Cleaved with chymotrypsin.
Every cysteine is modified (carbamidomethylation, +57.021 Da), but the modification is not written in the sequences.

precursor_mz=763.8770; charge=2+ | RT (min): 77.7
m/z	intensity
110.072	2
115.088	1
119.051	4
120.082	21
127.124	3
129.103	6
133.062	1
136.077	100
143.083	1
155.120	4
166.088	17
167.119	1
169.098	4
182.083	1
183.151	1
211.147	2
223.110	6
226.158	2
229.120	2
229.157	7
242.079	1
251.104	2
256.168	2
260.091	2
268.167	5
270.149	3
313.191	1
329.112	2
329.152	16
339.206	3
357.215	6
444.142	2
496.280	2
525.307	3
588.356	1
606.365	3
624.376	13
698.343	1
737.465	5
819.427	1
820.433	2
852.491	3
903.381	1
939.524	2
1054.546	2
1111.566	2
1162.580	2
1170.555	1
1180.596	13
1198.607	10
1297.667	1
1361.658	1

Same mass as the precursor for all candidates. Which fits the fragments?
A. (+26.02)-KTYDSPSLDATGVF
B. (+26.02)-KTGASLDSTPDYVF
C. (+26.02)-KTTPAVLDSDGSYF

C: (+26.02)-KTTPAVLDSDGSYF.

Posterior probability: 85%
Assigned peaks: 136.077 -> immonium Y | 120.082 -> immonium F | 166.088 -> y1 | 329.152 -> y2 | 624.376 -> b6 | 1180.596 -> b12-H2O | 1198.607 -> b12 | 357.215 -> b3 | 223.110 -> int. SY-CO | 737.465 -> b7 | 268.167 -> int. PAV | 155.120 -> b1 | 169.098 -> int. PA | 525.307 -> b5 | 127.124 -> a1 | 852.491 -> b8 | 339.206 -> b3-H2O | 606.365 -> b6-H2O | 270.149 -> int. TPA | 1111.566 -> b11 | 496.280 -> int. PAVLD | 251.104 -> int. SY | 1054.546 -> b10 | 229.120 -> int. LD | 939.524 -> b9 | 260.091 -> int. SDG | 256.168 -> b2 | 242.079 -> int. SDG-H2O | 1361.658 -> b13 | 903.381 -> y8